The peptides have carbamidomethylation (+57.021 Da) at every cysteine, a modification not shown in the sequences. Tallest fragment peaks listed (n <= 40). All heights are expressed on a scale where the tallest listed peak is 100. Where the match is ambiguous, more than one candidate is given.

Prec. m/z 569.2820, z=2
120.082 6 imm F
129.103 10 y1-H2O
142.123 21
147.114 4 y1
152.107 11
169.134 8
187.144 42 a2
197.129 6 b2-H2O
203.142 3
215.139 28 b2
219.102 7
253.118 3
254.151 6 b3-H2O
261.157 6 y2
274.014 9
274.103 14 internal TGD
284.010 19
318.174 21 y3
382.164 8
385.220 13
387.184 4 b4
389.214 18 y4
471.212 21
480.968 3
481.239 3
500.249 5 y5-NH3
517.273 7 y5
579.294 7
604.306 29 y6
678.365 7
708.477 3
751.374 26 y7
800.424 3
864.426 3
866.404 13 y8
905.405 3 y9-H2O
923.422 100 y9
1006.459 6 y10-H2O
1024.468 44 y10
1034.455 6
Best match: LTGDFSQAGNK (0.99)
Molecular formula: C48H76N14O18 | Precursor error: +2.9 ppm | Protein: Large ribosomal subunit protein mL46 (MRPL46, Q9H2W6) | Residues: 239-249 | Observed mass: 1136.549 Da | Residues the ladder does not order: none

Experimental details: Source species: Homo sapiens. MS2 fragmentation method: HCD.